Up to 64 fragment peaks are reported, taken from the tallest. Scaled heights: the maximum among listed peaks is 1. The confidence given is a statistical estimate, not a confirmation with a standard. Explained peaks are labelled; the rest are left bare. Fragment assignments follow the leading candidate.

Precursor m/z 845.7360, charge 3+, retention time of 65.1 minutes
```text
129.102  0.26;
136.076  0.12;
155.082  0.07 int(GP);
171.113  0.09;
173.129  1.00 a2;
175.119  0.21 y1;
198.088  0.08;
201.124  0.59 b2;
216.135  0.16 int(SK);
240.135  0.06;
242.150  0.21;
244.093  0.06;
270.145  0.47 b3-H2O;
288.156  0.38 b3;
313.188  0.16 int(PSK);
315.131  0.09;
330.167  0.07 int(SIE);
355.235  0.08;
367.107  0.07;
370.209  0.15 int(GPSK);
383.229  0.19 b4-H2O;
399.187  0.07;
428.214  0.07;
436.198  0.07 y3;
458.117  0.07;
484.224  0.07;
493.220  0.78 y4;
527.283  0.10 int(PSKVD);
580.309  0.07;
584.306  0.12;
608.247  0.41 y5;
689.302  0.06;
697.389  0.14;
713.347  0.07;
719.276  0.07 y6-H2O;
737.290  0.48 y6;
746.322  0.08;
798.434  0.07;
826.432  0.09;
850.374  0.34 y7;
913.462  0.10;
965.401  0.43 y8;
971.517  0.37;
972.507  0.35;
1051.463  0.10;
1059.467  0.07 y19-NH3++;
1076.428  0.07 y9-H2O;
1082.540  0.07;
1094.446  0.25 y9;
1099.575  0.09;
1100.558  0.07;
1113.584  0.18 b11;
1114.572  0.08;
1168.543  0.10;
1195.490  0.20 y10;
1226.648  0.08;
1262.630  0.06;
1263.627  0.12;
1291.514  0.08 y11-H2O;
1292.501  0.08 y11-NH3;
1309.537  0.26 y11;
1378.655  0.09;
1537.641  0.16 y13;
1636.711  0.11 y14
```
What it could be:
1) SLSIEGPSKVDINTEDLEDGTC(+57.02)R [very high, 99%]
Modifications: carbamidomethylation on C22 | Molecular formula: C103H171N29O43S | Monoisotopic mass: 2534.1806 Da | Share of listed intensity explained: 67% | Bonds covered: 15 of 22 | Protein match: Filamin-A (FLNA, P21333) | Residues: 2081-2103 | Organism: Homo sapiens | Residues the ladder does not order: S1-L2, I4-K9, T21-C22

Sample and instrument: The biological source of the sample is Homo sapiens. Sample details: clinical group: histologically normal; time: adult; material: gallbladder; extract: basic reversed-phase peptide fractionation; method: basic reversed-phase fractionation, LTQ Orbitrap Elite; fraction: 02. Frag. method: HCD.